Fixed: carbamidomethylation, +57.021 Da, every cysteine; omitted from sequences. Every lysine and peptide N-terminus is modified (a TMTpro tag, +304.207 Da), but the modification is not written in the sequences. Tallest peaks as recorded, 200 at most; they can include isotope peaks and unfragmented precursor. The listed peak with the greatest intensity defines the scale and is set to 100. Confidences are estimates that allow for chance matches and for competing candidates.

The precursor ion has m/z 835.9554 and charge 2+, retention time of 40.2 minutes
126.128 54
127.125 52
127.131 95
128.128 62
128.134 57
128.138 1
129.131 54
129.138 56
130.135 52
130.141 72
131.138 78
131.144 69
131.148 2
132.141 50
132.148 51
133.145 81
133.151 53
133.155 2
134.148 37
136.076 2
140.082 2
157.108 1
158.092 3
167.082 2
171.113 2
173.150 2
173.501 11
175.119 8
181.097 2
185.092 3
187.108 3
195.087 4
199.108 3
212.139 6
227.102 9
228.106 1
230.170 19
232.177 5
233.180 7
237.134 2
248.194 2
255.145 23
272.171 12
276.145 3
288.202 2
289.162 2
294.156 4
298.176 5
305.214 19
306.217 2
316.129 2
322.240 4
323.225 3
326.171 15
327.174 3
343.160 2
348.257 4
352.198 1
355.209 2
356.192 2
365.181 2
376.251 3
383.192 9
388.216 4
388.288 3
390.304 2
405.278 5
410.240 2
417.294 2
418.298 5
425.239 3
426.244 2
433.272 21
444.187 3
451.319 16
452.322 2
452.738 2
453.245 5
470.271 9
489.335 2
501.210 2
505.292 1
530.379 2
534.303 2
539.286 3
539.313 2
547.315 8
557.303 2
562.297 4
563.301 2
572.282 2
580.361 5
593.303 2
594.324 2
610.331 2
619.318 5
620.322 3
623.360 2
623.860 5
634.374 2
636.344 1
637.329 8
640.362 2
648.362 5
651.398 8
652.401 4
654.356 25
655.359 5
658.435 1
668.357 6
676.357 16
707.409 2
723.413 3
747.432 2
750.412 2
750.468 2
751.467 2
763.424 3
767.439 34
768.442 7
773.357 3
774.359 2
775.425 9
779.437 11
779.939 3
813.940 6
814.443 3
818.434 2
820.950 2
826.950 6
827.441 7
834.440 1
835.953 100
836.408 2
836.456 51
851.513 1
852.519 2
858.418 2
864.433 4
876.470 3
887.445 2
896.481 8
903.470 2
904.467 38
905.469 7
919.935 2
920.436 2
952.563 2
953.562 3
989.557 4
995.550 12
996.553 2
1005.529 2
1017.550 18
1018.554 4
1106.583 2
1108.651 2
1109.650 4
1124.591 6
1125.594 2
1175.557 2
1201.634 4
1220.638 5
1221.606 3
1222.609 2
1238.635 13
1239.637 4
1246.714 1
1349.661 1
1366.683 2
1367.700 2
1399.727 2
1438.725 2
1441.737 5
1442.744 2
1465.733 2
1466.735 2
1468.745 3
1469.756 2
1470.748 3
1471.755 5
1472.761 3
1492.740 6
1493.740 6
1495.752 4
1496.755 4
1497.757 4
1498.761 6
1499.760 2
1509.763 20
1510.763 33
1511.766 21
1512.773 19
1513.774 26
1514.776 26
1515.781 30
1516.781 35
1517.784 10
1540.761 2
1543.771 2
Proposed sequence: QNEVEIPSPTPR, 99%
Modifications: only the fixed ones
Molecular formula: C66[13C]7H120N18[15N]2O24
Theoretical neutral mass: 1669.8960 Da
Bonds covered: 10 of 11
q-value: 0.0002
Protein: 3',5'-cyclic-AMP phosphodiesterase 4A (Pde4a, P54748)
Precursor neutral mass: 1669.896 Da
Residues the ladder does not order: P9-T10
Assignments:
m/z 126.128: reporter
m/z 127.125: reporter
m/z 127.131: reporter
m/z 128.128: reporter
m/z 128.134: reporter
m/z 128.138: reporter
m/z 129.131: reporter
m/z 129.138: reporter
m/z 130.135: reporter
m/z 130.141: reporter
m/z 131.138: reporter
m/z 131.144: reporter
m/z 131.148: reporter
m/z 132.141: reporter
m/z 132.148: reporter
m/z 133.145: reporter
m/z 133.151: reporter
m/z 133.155: reporter
m/z 134.148: reporter
m/z 157.108: y1-H2O
m/z 158.092: y1-NH3
m/z 167.082: int. PS-H2O
m/z 171.113: int. PT-CO
m/z 175.119: y1
m/z 181.097: int. PT-H2O
m/z 185.092: int. PS
m/z 199.108: int. PT
m/z 255.145: y2-NH3
m/z 272.171: y2
m/z 298.176: int. IPS
m/z 305.214: tag ion
m/z 306.217: tag ion M+1
m/z 343.160: int. NEV
m/z 355.209: y3-H2O
m/z 356.192: y3-NH3
m/z 383.192: int. PSPT
m/z 405.278: a1
m/z 433.272: b1
m/z 453.245: y4-NH3
m/z 470.271: y4
m/z 547.315: b2
m/z 557.303: y5
m/z 636.344: y6-H2O
m/z 637.329: y6-NH3
m/z 648.362: a3
m/z 654.356: y6
m/z 655.359: y6 M+1
m/z 676.357: b3
m/z 747.432: a4
m/z 750.412: y7-NH3
m/z 767.439: y7
m/z 768.442: y7 M+1
m/z 775.425: b4
m/z 826.950: p-H2O++
m/z 827.441: p-NH3++
m/z 835.953: p++
m/z 836.456: p++ M+1
m/z 876.470: a5
m/z 887.445: b5-NH3
m/z 896.481: y8
m/z 904.467: b5
m/z 905.469: b5 M+1
m/z 989.557: a6
m/z 995.550: y9
m/z 996.553: y9 M+1
m/z 1017.550: b6
m/z 1018.554: b6 M+1
m/z 1106.583: y10-H2O
m/z 1124.591: y10
m/z 1125.594: y10 M+1
m/z 1201.634: b8
m/z 1221.606: y11-NH3
m/z 1222.609: y11-NH3 M+1
m/z 1238.635: y11
m/z 1239.637: y11 M+1
m/z 1399.727: b10

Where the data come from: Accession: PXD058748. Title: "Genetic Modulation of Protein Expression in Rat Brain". The specimen is from Rattus norvegicus. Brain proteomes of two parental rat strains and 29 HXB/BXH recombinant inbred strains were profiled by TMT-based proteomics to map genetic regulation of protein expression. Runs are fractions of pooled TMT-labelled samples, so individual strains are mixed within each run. The sample: material: whole brain. Digestion enzyme: trypsin. Data were collected with HCD fragmentation on Orbitrap Fusion.